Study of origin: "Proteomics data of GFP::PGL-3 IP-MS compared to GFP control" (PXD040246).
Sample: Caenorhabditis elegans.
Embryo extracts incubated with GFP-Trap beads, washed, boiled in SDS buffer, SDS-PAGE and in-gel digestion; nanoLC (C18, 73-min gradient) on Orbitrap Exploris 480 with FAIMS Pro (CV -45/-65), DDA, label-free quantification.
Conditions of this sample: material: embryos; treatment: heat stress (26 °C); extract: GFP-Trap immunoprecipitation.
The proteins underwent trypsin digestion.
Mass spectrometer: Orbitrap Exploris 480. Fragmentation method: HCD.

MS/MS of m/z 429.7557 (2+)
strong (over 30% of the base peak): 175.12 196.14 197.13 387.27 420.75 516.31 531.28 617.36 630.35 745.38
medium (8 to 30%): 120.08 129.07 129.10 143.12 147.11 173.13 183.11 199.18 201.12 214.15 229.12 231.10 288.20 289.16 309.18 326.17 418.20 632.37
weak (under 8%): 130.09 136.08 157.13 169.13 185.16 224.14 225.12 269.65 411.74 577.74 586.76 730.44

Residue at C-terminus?
R, arginine.

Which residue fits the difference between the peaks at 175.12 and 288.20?
The gap comes to 113.08. The residue that fits is leucine or isoleucine (L/I), residue mass 113.08.

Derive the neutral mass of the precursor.
857.497 Da, from (m/z − 1.00728) × 2.

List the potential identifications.
QITEVLR (prob. 0.99)

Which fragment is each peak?
175.12: y1
201.12: int EV-CO
214.15: a2
224.14: b2-H2O
225.12: b2-NH3
229.12: int EV
231.10: int TE
288.20: y2
309.18: y5 2+
326.17: b3-NH3
387.27: y3
420.75: parent-H2O 2+
516.31: y4
617.36: y5
730.44: y6